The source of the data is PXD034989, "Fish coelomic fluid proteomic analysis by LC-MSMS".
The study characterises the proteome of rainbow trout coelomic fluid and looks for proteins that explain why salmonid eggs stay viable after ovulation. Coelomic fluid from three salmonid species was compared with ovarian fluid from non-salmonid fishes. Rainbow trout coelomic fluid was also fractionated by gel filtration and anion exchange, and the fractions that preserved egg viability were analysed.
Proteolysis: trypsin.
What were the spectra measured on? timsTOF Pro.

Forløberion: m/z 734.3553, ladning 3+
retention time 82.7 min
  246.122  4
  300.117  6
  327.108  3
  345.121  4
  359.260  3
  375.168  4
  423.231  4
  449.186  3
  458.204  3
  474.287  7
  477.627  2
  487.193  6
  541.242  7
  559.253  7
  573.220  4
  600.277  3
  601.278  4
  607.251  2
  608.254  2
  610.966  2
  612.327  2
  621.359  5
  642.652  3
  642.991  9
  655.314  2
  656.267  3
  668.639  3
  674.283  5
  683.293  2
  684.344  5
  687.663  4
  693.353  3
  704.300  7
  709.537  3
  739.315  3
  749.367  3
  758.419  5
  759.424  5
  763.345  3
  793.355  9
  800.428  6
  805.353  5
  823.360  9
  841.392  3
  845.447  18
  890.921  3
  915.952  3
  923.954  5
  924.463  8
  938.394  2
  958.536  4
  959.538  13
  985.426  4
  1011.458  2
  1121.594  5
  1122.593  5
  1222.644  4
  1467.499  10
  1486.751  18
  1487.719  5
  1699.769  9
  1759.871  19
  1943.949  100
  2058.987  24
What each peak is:
- y3 +IVK, 359.260
- y4 +D, 474.287
- y5 +F, 621.359
- y6 +H, 758.419
- y7 +S, 845.447
- y7^2, 423.231
- y8 +L, 958.536
- y9 +Y, 1121.594
- y10 +T, 1222.644
- y11^2 +Y, 693.353
- y12 +T, 1486.751
- y13^2 +L, 800.428
- y14 +C(cam), 1759.871
- y15^2 +S, 923.954
- y16 +P, 1943.949
- y17 +D, 2058.987
- y11-H2O^2, 684.344
- internal DPS, 300.117
- internal PSC(cam), 345.121
- internal C(cam)LT, 375.168
- internal PSC(cam)L, 458.204
- internal SHFD, 487.193
- internal PSC(cam)LT, 559.253
- y15^2 M+1, 924.463
- y9 M+1, 1122.593
Peptide matches:
1. AADPSC(cam)LTYTYLSHFDIVK (0.99)
PTMs: carbamidomethylation on C6; Elemental formula: C100H149N23O31S; Theoretical neutral mass: 2200.0511 Da; Matched intensity: 62%; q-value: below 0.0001; Order not shown by the fragments: I17-K19